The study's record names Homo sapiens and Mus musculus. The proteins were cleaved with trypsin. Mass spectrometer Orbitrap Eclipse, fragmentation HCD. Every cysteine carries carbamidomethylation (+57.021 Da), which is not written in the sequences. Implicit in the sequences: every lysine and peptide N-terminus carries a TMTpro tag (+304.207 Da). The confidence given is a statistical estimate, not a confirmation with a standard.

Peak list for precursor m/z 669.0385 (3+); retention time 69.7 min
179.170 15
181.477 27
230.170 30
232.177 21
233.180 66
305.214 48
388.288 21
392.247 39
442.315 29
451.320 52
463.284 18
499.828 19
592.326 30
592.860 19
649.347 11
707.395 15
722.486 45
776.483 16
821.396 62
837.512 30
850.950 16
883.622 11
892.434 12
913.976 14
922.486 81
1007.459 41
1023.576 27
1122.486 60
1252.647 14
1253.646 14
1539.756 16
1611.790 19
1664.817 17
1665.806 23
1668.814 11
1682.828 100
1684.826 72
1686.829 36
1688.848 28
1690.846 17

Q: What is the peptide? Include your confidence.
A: SAEGGDADDKK (99%)

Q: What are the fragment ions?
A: 305.21 = intact tag, 392.25 = b1+, 442.32 = y2++, 451.32 = y1+, 463.28 = b2+, 499.83 = y3++, 592.33 = b3+, 592.86 = y5++, 649.35 = b4+, 707.40 = y8++, 821.40 = b6+, 883.62 = y2+, 892.43 = b7+, 1007.46 = b8+, 1122.49 = b9+

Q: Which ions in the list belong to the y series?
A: y1, y2, y3, y5 and y8.